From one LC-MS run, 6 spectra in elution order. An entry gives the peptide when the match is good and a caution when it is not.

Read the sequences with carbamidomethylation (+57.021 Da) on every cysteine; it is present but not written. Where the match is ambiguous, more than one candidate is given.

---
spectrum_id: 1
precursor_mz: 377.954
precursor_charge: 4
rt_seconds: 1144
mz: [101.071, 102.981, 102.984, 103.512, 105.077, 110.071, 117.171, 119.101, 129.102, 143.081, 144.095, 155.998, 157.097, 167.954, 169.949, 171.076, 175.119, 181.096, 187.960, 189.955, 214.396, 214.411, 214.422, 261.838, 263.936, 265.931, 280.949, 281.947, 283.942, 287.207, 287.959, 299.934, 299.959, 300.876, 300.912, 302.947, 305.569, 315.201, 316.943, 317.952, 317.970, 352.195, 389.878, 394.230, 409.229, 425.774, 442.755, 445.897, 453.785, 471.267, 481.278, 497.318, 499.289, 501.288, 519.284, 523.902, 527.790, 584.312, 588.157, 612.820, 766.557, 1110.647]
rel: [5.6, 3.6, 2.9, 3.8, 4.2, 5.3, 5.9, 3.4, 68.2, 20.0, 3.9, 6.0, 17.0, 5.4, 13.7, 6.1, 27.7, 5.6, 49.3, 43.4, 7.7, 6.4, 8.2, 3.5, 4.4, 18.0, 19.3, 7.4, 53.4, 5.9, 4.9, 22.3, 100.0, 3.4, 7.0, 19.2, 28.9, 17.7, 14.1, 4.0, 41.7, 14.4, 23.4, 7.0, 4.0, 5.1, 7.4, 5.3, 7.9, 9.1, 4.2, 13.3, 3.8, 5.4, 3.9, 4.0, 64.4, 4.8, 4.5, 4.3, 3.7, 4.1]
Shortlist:
#1 GVQGP(+15.99)P(+15.99)GPTGKP(+15.99)GRR - more likely than not
Fragment ions:
m/z 175.119: y1
m/z 501.288: y4
m/z 394.230: y7(2+)
m/z 442.755: y8(2+)
m/z 471.267: y9(2+)
m/z 527.790: y10(2+)
m/z 352.195: y10(3+)
m/z 584.312: y11(2+)
m/z 389.878: y11(3+)
m/z 612.820: y12(2+)
m/z 157.097: b2
m/z 129.102: a2
m/z 101.071: Imm-Q

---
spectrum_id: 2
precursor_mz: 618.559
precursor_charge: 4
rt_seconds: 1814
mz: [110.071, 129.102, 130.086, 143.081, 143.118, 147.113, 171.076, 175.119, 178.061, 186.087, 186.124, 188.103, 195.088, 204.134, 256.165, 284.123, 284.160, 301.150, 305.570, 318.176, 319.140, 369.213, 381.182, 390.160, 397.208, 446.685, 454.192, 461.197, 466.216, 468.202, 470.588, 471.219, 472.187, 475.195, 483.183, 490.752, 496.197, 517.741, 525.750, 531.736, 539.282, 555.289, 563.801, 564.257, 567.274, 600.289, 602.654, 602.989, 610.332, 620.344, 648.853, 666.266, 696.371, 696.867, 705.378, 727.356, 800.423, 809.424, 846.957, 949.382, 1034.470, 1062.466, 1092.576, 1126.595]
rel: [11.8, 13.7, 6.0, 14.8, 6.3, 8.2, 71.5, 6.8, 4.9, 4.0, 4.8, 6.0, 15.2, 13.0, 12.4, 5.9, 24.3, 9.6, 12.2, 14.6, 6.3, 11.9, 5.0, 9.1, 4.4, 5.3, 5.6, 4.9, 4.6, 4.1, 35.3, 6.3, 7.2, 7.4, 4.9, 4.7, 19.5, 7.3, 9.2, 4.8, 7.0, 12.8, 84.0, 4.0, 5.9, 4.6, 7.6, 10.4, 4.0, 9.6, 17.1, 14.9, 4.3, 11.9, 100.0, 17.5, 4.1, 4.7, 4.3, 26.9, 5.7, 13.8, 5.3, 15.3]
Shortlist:
#1 GHP(+15.99)GMP(+15.99)GP(+15.99)P(+15.99)GIP(+15.99)GLP(+15.99)GRP(+15.99)GQAINGK - more likely than not
Fragment ions:
m/z 147.113: y1
m/z 204.134: y2
m/z 318.176: y3
m/z 800.423: y8
m/z 1126.595: y11
m/z 563.801: y11(2+)
m/z 620.344: y12(2+)
m/z 648.853: y13(2+)
m/z 705.378: y14(2+)
m/z 470.588: y14(3+)
m/z 846.957: y17(2+)
m/z 602.654: y18(3+)
m/z 195.088: b2
m/z 496.197: b5
m/z 666.266: b7
m/z 390.160: b8(2+)
m/z 446.685: b9(2+)
m/z 949.382: b10
m/z 475.195: b10(2+)
m/z 1062.466: b11
m/z 531.736: b11(2+)
m/z 129.102: y1-18
m/z 130.086: y1-17
m/z 186.124: y2-18
m/z 301.150: y3-17
m/z 555.289: y11-17(2+)
m/z 696.867: y14-17(2+)
m/z 468.202: a5
m/z 1034.470: a11
m/z 143.081: internal-P(+15.99)G-28
m/z 171.076: internal-P(+15.99)G
m/z 186.087: internal-GQ
m/z 284.123: internal-P(+15.99)GP(+15.99)
m/z 284.160: internal-P(+15.99)GI
m/z 397.208: internal-P(+15.99)P(+15.99)GI
m/z 454.192: internal-P(+15.99)GP(+15.99)P(+15.99)G
m/z 472.187: internal-P(+15.99)GMP(+15.99)G
m/z 567.274: internal-P(+15.99)GP(+15.99)P(+15.99)GI
m/z 610.332: internal-P(+15.99)GLP(+15.99)GR
m/z 110.071: Imm-H
m/z 602.989: y18(3+) M+1

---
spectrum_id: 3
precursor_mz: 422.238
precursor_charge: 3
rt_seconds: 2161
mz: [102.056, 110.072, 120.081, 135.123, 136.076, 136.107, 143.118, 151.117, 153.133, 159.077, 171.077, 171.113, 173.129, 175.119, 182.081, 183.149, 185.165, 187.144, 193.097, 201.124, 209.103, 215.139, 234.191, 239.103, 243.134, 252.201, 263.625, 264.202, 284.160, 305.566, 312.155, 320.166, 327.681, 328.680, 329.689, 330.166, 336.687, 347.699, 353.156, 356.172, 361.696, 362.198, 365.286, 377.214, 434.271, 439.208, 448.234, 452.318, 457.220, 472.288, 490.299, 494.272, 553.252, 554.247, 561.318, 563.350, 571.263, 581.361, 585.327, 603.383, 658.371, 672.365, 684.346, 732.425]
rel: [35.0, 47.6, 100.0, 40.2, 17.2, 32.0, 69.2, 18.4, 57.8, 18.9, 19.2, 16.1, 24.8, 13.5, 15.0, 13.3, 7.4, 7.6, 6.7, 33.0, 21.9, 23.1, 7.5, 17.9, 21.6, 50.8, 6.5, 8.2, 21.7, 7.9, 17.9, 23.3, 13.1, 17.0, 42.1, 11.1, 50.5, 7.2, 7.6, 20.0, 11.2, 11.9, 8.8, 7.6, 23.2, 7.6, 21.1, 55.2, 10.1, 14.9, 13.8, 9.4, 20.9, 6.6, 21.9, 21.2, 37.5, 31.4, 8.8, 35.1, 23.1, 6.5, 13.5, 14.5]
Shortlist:
#1 FAHTNIESLVK(+6.02) - almost certain
PTMs: a heavy SILAC label on K11 | Formula: C51[13C]6H91N15O17 | Organism: Mus musculus
Fragment ions:
m/z 153.133: y1
m/z 252.201: y2
m/z 365.286: y3
m/z 183.149: y3(2+)
m/z 452.318: y4
m/z 581.361: y5
m/z 356.172: b3
m/z 457.220: b4
m/z 571.263: b5
m/z 684.346: b6
m/z 135.123: y1-18
m/z 136.107: y1-17
m/z 234.191: y2-18
m/z 563.350: y5-18
m/z 439.208: b4-18
m/z 553.252: b5-18
m/z 312.155: internal-IES-18
m/z 330.166: internal-IES
m/z 353.156: internal-HTN
m/z 102.056: Imm-E
m/z 110.072: Imm-H
m/z 120.081: Imm-F

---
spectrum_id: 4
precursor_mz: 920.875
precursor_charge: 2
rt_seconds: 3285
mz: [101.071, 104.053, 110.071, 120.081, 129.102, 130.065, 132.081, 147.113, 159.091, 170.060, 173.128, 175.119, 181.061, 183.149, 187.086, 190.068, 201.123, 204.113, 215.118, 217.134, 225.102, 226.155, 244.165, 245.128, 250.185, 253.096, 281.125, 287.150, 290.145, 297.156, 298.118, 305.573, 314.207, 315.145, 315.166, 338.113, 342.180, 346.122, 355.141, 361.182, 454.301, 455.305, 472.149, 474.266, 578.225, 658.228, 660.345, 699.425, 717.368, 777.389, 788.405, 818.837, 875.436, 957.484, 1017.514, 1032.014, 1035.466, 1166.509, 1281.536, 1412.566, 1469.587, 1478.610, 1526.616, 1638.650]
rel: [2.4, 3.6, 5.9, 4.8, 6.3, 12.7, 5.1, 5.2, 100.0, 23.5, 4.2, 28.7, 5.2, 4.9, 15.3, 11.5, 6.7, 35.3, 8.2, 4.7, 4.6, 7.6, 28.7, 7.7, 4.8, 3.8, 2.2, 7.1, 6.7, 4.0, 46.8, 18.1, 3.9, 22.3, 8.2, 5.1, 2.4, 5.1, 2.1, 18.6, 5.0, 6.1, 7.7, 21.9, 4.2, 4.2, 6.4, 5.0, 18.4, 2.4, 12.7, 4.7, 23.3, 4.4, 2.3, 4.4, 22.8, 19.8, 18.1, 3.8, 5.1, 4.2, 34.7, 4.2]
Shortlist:
#1 WQGGMDMCSAGWLADR - highly likely
PTMs: only the fixed ones | Formula: C77H113N23O24S3 | Organism: Mus musculus
Fragment ions:
m/z 175.119: y1
m/z 290.145: y2
m/z 361.182: y3
m/z 474.266: y4
m/z 660.345: y5
m/z 717.368: y6
m/z 788.405: y7
m/z 875.436: y8
m/z 1035.466: y9
m/z 1166.509: y10
m/z 1281.536: y11
m/z 1412.566: y12
m/z 1469.587: y13
m/z 1526.616: y14
m/z 315.145: b2
m/z 818.837: y15-18(2+)
m/z 298.118: b2-17
m/z 355.141: b3-17
m/z 658.228: b6-17
m/z 287.150: a2
m/z 101.071: Imm-Q
m/z 104.053: Imm-M
m/z 159.091: Imm-W

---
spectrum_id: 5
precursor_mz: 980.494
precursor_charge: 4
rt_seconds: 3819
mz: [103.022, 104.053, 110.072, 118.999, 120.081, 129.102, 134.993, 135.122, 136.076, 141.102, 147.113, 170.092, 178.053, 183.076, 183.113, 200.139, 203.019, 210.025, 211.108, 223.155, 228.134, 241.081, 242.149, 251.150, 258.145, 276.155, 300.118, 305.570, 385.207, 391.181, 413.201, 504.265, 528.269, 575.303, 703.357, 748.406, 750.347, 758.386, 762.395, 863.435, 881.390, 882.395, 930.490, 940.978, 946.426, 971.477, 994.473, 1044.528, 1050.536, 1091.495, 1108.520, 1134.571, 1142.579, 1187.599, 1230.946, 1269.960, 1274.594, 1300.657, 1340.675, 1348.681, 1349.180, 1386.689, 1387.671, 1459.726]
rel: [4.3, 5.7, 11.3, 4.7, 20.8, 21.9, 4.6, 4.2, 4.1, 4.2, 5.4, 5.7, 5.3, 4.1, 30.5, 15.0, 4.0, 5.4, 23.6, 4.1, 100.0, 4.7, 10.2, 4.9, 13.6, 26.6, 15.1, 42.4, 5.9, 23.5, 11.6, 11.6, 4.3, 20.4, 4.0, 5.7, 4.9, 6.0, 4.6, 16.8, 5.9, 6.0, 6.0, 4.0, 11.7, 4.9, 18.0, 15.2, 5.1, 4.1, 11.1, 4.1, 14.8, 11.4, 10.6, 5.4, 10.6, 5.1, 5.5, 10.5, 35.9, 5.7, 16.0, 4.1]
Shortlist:
#1 LNMDGNNLVHIPSDLPSTLEELKIN(+0.98)DNNLQAIDEK as its M+1 isotope - more likely than not
#2 LNMDGNNLVHIPSDLPSTLEELKINDNNLQAIDEK as its M+2 isotope - less likely
Organism: Mus musculus
Fragment ions (best match):
m/z 147.113: y1
m/z 276.155: y2
m/z 391.181: y3
m/z 504.265: y4
m/z 575.303: y5
m/z 703.357: y6
m/z 930.490: y8
m/z 1044.528: y9
m/z 1274.594: y11
m/z 1387.671: y12
m/z 758.386: y13(2+)
m/z 762.395: y20(3+)
m/z 1300.657: y23(2+)
m/z 1349.180: y24(2+)
m/z 1230.946: y33(3+)
m/z 228.134: b2
m/z 1108.520: b10
m/z 129.102: y1-18
m/z 258.145: y2-18
m/z 1134.571: y20-17(2+)
m/z 1340.675: y24-17(2+)
m/z 211.108: b2-17
m/z 1091.495: b10-17
m/z 200.139: a2
m/z 223.155: internal-HI-28
m/z 242.149: internal-LQ
m/z 251.150: internal-HI
m/z 300.118: internal-PSD
m/z 413.201: internal-IPSD
m/z 528.269: internal-PSTLE
m/z 104.053: Imm-M
m/z 110.072: Imm-H

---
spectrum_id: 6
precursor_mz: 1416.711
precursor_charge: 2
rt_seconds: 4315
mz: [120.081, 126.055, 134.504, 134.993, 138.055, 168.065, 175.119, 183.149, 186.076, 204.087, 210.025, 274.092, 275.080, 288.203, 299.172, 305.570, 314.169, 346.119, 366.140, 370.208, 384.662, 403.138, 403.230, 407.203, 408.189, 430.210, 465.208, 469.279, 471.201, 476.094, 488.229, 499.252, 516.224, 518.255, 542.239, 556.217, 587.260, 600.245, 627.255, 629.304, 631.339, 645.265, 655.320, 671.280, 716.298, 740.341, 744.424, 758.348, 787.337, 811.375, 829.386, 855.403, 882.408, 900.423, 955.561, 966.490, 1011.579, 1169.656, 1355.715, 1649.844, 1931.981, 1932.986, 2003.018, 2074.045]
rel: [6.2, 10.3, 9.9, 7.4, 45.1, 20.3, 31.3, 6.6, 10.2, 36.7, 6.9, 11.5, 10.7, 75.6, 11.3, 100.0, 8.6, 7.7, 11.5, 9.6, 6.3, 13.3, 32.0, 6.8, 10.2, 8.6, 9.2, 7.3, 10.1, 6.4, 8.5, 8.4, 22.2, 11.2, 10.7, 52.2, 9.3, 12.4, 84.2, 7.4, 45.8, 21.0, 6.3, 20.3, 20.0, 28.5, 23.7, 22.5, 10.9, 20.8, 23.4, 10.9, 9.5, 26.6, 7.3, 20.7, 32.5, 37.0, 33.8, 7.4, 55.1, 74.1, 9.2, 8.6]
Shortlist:
#1 ELGCGGALAAPGGAFFGEGTGPIILDDLR as its M+1 isotope - almost certain
PTMs: only the fixed ones | Formula: C125H195N33O40S | Organism: Mus musculus
Fragment ions:
m/z 175.119: y1
m/z 288.203: y2
m/z 403.230: y3
m/z 518.255: y4
m/z 631.339: y5
m/z 744.424: y6
m/z 1011.579: y9
m/z 1169.656: y11
m/z 1355.715: y13
m/z 1649.844: y15
m/z 1931.981: y19
m/z 966.490: y19(2+)
m/z 2003.018: y20
m/z 2074.045: y21
m/z 645.265: b7
m/z 758.348: b8
m/z 829.386: b9
m/z 900.423: b10
m/z 556.217: b6-18
m/z 627.255: b7-18
m/z 740.341: b8-18
m/z 811.375: b9-18
m/z 882.408: b10-18
m/z 275.080: internal-GCG
m/z 299.172: internal-GGAL
m/z 346.119: internal-CGGA
m/z 430.210: internal-PGGAF
m/z 120.081: Imm-F
m/z 1932.986: y19 M+1

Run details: The sample under study is from Mus musculus. Experimental condition: treatment: pulsed SILAC heavy lysine diet. Protease used: trypsin. Ion dissociation was performed by HCD.